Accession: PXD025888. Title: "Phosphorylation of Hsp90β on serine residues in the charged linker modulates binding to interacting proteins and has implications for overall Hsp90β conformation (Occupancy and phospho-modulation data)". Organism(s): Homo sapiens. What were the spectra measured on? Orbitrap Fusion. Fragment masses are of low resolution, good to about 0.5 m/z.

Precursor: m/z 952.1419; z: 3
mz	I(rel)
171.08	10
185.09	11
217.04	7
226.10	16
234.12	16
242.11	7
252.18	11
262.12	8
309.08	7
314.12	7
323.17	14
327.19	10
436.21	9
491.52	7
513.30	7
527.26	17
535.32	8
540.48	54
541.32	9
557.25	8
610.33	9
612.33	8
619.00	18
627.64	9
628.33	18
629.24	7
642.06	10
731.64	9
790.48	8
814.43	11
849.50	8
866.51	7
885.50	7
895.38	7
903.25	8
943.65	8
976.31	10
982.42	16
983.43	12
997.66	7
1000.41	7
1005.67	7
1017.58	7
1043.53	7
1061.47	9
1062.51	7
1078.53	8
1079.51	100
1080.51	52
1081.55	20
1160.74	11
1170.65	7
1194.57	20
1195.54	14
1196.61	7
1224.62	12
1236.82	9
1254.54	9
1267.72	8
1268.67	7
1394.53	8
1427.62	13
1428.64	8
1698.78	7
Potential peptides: unassigned
Neutral mass: 2853.404 Da